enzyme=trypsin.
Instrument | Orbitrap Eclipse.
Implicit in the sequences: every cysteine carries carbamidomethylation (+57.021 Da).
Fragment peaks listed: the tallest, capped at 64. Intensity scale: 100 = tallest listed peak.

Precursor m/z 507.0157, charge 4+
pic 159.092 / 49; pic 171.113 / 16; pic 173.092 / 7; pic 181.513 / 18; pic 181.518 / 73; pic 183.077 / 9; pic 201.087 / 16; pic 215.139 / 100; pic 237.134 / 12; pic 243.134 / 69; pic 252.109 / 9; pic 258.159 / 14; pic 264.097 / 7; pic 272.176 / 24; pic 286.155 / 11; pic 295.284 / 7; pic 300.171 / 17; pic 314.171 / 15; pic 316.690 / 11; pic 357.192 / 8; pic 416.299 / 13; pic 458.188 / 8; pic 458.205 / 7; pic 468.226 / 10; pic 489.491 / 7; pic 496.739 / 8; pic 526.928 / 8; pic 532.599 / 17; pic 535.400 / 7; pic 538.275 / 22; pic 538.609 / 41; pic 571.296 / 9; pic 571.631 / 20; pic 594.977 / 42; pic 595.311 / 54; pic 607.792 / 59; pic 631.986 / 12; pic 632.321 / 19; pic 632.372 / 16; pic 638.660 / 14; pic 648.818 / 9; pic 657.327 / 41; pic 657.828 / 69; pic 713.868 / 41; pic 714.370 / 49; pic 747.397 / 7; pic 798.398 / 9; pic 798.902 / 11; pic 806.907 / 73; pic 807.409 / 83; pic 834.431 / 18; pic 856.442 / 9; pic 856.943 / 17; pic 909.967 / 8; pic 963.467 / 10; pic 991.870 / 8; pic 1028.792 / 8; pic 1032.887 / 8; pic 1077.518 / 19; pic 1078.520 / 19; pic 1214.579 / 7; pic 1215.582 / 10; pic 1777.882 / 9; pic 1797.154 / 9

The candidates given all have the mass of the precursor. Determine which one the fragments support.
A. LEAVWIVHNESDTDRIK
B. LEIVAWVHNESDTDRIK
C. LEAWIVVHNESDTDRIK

A fits best. For the b and y ions, the match counts are 18 for A, 12 for B and 15 for C.

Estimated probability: 0.99
Marked peaks: immonium W = 159.09; int AV = 171.11; int EA-CO = 173.09; int EA-H2O = 183.08; int EA = 201.09; a2 = 215.14; int VH = 237.13; b2 = 243.13; int HN = 252.11; int VW-CO = 258.16; int WI-CO = 272.18; int VW = 286.16; int WI = 300.17; b3 = 314.17; y5^2 = 316.69; int AVW = 357.19; y3 = 416.30; y13^3 = 538.28; y13^3 13C = 538.61; y14^3 = 571.30; y15^3 = 594.98; y15^3 13C = 595.31; y10^2 = 607.79; y5 = 632.37; y11-NH3^2 = 648.82; y11^2 = 657.33; y12^2 = 713.87; y12^2 13C = 714.37; y6 = 747.40; y13-NH3^2 = 798.40; y13-NH3^2 13C = 798.90; y13^2 = 806.91; y13^2 13C = 807.41; y7 = 834.43; y14^2 = 856.44; y14^2 13C = 856.94; y8 = 963.47; y9 = 1077.52; y9 13C = 1078.52; y10 = 1214.58; y10 13C = 1215.58